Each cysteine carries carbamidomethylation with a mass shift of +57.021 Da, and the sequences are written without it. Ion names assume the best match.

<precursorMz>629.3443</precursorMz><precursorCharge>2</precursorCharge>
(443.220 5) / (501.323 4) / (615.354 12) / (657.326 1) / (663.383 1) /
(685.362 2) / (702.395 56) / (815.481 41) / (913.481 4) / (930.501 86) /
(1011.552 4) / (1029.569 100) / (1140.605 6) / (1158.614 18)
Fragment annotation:
mz,ion
501.323,y4+
615.354,y5+ +N
702.395,y6+ +S
815.481,y7+ +L
930.501,y8+ +D
1029.569,y9+ +V
1158.614,y10+ +E
443.220,b4+
685.362,y6-NH3+
913.481,y8-NH3+
1011.552,y9-H2O+
1140.605,y10-H2O+
Best hit: VEVDLSNQVVR
Conf.: near certain, 99%
Mods: none | Chemical formula: C53H92N16O19 | Calculated monoisotopic mass: 1256.6725 Da | Cleavages seen: 7 of 10 | Order not shown by the fragments: Q8-R11

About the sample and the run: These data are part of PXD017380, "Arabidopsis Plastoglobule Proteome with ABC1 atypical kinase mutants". Sample species: Arabidopsis thaliana. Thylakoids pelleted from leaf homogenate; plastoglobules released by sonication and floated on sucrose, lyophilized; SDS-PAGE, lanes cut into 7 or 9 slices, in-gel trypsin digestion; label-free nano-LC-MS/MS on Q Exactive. The enzyme used for digestion was trypsin. Acquisition was done on Q Exactive.